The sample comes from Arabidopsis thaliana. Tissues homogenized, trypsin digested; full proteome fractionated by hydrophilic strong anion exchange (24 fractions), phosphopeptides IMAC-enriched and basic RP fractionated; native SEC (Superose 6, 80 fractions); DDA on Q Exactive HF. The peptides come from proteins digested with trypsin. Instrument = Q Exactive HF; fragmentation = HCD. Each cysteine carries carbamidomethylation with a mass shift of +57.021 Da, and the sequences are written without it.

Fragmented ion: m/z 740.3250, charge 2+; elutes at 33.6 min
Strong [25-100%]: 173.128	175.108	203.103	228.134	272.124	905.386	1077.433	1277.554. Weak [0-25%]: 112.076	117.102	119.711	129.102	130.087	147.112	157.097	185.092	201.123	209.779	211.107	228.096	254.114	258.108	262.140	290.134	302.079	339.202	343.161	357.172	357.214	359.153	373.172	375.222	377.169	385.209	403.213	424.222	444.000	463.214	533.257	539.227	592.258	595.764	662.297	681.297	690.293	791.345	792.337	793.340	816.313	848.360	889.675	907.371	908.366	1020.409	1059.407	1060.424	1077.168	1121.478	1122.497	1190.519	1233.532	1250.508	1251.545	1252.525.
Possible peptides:
#1 TTSIGDGGEEGVDDK (0.99)
Modified residues: none
Formula: C58H94N16O29
Theoretical neutral mass: 1478.6373 Da
Mass error: -1.2 ppm
Matched intensity: 75%
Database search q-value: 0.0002
Order not fixed by the main ion series: G11-V12
Explained peaks: y(1) 147.112, y(2) 262.140, y(3) 377.169, y(5) 533.257, y(6) 662.297, y(7) 791.345, y(8) 848.360, y(9) 905.386, y(10) 1020.409, y(11) 1077.433, y(11)^2 539.227, y(12) 1190.519, y(12)^2 595.764, y(13) 1277.554, b(2) 203.103, b(3) 290.134, b(4) 403.213, y(1)-18 129.102, y(1)-17 130.087, y(3)-18 359.153, y(11)-18 1059.407, y(11)-17 1060.424, y(14)-17^2 681.297, b(2)-18 185.092, b(3)-18 272.124, b(4)-18 385.209, a(2) 175.108, a(4) 375.222, internal GV 157.097, internal SI-28 173.128, internal SI 201.123, internal IGDG 343.161, internal SIGD 373.172